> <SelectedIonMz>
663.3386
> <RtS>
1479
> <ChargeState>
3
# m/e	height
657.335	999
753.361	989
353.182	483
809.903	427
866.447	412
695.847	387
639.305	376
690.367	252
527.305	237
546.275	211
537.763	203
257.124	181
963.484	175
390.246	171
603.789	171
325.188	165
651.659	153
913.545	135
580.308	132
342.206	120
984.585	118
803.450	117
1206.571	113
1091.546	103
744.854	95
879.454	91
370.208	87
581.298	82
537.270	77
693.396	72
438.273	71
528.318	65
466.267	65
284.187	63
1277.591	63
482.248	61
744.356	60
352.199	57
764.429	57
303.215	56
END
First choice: QQLIDLADQC[Carbamidomethyl]LYHSKR - 99%
Explained intensity: 88%
Backbone bonds with an ion: 13 of 15
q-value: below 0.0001
Measured neutral mass: 1986.994 Da
Residues whose order the peaks leave open: K15-R16
Fragment ions:
257.124 b2
303.215 y2
352.199 b3-H2O
353.182 b3-NH3
370.208 b3
390.246 y3
466.267 b4-NH3
482.248 y7^2+
527.305 y4
537.270 y8-H2O^2+
537.763 y8-NH3^2+
546.275 y8^2+
580.308 b5-H2O
581.298 b5-NH3
603.789 y9^2+
639.305 y10^2+
657.335 precursor-H2O^3+
690.367 y5
693.396 b6-H2O
695.847 y11^2+
744.356 y12-H2O^2+
744.854 y12-NH3^2+
753.361 y12^2+
764.429 b7-H2O
803.450 y6
809.903 y13^2+
866.447 y14^2+
879.454 b8-H2O
963.484 y7
1091.546 y8
1206.571 y9

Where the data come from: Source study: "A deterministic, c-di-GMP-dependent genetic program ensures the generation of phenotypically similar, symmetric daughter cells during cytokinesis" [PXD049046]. Sampled organism(s): Myxococcus xanthus. Sample conditions: material: cells; treatment: biotin 100 µM and cephalexin 35 µg/ml; time: 4 h; medium: 1% CTT liquid medium; extract: streptavidin enrichment of biotinylated proteins, on-bead tryptic digest. Proteolytic enzyme: trypsin. The fragmentation method was HCD, and the measurements were made on Orbitrap Exploris 480.